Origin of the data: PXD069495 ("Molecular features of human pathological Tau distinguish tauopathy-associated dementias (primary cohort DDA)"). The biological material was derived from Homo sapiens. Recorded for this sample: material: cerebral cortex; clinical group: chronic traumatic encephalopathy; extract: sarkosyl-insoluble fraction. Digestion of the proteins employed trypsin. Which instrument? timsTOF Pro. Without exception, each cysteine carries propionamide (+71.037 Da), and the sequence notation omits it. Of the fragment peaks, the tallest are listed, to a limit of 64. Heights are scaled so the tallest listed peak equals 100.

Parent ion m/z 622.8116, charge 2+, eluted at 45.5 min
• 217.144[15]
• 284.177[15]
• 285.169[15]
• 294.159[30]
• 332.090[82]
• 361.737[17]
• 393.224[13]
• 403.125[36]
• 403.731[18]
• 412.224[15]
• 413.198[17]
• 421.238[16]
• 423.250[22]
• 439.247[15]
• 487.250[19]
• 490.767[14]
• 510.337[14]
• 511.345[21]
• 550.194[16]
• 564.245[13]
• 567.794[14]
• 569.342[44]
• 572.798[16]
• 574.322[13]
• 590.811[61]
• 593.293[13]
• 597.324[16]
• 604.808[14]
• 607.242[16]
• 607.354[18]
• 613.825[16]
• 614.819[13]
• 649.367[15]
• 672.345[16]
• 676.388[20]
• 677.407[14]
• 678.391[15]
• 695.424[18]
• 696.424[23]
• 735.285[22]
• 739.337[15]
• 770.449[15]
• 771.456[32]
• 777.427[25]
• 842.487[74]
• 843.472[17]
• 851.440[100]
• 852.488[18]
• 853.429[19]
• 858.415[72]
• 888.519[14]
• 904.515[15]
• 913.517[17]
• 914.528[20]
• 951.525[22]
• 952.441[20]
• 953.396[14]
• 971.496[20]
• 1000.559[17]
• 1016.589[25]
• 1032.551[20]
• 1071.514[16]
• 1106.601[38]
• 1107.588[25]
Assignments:
284.177: y2
510.337: y4
695.424: y6
842.487: y7
913.517: y8
332.090: b3
403.125: b4
550.194: b5
735.285: b7
678.391: y6-NH3
Leading candidate: (+27.99)-DGMAFNALIHK, highly likely
Precursor mass error: +5.4 ppm
Matched intensity: 21%
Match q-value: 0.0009
Species: Homo sapiens
Residues the ladder does not order: D1-M3, N6-A7, H10-K11